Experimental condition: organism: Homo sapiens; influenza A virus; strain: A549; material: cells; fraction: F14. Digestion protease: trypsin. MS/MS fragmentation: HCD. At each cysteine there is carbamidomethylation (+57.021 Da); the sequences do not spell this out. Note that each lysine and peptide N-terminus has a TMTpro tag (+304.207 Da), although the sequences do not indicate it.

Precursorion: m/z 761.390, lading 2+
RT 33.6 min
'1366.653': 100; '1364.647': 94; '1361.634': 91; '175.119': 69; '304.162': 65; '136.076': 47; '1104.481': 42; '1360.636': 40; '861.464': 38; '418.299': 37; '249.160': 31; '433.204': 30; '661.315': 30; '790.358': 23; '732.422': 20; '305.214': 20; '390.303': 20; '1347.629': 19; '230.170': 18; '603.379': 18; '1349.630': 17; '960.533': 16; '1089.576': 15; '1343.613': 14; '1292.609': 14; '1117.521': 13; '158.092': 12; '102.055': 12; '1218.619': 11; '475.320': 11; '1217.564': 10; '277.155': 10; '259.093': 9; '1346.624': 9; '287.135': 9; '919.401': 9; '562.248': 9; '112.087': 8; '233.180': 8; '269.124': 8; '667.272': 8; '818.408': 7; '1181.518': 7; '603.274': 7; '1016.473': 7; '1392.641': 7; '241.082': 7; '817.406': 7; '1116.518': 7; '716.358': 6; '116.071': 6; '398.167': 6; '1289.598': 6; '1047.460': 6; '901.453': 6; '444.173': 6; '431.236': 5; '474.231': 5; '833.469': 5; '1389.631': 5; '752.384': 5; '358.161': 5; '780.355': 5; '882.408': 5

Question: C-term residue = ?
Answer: Arginine, written R.

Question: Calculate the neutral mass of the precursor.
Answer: 1520.765 Da, where the mass equals 2 times (m/z − 1.00728).

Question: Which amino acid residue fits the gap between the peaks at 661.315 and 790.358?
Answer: The spacing comes out at 129.043. That corresponds to glutamate (E), residue mass 129.043.

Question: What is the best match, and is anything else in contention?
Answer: LGQEEVEEER
Certainty: high

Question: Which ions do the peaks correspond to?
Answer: 175.119 [y1]; 304.162 [y2]; 433.204 [y3]; 562.248 [y4]; 661.315 [y5]; 790.358 [y6]; 919.401 [y7]; 1047.460 [y8]; 1104.481 [y9]; 418.299 [b1]; 475.320 [b2]; 603.379 [b3]; 732.422 [b4]; 861.464 [b5]; 960.533 [b6]; 1089.576 [b7]; 1218.619 [b8]; 158.092 [y1-17]; 287.135 [y2-17]; 390.303 [a1]; 833.469 [a5]; 752.384 [precursor-18^2]; 241.082 [int. EE-18]; 259.093 [int. EE]; 358.161 [int. EEV]; 444.173 [int. GQEE]; 102.055 [Imm-E]; 112.087 [Imm-R-17]; 305.214 [tag ion]

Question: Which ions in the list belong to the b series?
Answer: b1, b2, b3, b4, b5, b6, b7 and b8.